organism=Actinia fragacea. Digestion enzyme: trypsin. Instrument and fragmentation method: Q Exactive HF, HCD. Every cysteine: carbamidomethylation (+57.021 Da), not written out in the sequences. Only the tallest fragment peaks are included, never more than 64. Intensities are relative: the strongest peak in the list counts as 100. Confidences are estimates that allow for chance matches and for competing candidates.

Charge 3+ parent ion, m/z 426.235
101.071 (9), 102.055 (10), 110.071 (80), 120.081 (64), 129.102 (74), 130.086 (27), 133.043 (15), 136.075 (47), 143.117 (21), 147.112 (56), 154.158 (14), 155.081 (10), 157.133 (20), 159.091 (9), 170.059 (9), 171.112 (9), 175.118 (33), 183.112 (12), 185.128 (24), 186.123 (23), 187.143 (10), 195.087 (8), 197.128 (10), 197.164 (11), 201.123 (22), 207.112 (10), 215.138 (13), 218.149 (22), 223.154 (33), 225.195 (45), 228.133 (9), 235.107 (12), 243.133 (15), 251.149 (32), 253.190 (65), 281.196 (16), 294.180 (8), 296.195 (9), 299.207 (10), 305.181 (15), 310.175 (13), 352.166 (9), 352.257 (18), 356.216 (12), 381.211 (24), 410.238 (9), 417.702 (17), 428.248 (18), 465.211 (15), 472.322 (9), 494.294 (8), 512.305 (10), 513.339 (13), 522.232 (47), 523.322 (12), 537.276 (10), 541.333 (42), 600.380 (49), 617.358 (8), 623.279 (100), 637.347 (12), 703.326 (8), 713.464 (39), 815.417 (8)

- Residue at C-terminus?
  K, that is, lysine.

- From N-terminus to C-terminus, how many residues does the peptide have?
  12 residues in total.

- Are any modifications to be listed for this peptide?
  No, none to report.

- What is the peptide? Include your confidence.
  GKLELITGCSAK
ID confidence: high, 99%

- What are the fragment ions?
  147.112 y1
218.149 y2
305.181 y3
465.211 y4
522.232 y5
623.279 y6
186.123 b2
299.207 b3
428.248 b4
541.333 b5
129.102 y1-H2O
130.086 y1-NH3
201.123 y2-NH3
281.196 b3-H2O
410.238 b4-H2O
523.322 b5-H2O
513.339 a5
356.216 internal-LEL
102.055 imm E
133.043 imm C(cam)